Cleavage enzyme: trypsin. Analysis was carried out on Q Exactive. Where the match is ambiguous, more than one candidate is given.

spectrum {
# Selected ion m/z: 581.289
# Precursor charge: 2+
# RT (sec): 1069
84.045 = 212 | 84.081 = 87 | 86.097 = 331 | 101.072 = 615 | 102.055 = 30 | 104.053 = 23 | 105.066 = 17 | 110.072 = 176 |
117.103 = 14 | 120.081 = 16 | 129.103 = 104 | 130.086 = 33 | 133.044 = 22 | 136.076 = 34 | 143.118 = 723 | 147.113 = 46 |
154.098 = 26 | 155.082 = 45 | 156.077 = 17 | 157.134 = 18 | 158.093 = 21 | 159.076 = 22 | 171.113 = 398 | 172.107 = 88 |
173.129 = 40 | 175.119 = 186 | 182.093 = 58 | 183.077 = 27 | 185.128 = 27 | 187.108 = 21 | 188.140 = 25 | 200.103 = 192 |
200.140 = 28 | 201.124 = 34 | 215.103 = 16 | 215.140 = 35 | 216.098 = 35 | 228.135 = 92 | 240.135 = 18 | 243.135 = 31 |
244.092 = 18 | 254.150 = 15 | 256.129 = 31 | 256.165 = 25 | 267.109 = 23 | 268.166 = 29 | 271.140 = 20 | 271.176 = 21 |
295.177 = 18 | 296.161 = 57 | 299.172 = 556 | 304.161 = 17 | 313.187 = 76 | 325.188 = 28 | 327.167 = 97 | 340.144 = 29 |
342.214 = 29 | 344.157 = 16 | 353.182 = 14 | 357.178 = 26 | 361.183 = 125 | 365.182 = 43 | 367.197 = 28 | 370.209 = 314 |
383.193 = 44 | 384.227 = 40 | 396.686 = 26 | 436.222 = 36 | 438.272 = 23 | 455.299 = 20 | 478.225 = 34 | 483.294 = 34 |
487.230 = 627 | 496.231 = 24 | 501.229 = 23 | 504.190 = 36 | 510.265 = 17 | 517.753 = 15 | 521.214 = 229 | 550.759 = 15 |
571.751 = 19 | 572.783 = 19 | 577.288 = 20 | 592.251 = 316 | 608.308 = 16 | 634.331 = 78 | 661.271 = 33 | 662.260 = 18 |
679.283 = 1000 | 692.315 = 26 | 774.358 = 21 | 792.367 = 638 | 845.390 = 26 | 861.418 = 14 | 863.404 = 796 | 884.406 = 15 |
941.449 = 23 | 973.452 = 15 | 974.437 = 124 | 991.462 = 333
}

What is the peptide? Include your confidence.
#1 AVQALSAC(cam)GER - 0.99

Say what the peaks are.
84.045 → Imm-E-H2O
86.097 → Imm-L/I
101.072 → Imm-Q
102.055 → Imm-E
133.044 → Imm-C(cam)
143.118 → a2
157.134 → internal AL-CO
158.093 → y1-NH3
159.076 → internal SA
171.113 → b2
172.107 → internal QA-CO
173.129 → internal LS-CO
175.119 → y1
185.128 → internal AL
200.103 → internal QA
200.140 → internal VQ-CO
201.124 → internal LS
228.135 → internal VQ
271.176 → a3
299.172 → b3
304.161 → y2
313.187 → internal QAL
340.144 → y6++
342.214 → a4
344.157 → y3-NH3
353.182 → b4-NH3
361.183 → y3
370.209 → b4
396.686 → y7++
455.299 → a5
483.294 → b5
487.230 → y9-H2O++
496.231 → y9++
504.190 → y4-NH3
521.214 → y4
592.251 → y5
661.271 → y6-H2O
662.260 → y6-NH3
679.283 → y6
774.358 → y7-H2O
792.367 → y7
845.390 → y8-H2O
863.404 → y8
973.452 → y9-H2O
974.437 → y9-NH3
991.462 → y9

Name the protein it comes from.
Glutaredoxin (GPY51_02095, A0A6L9JLU1), residues 36 to 46.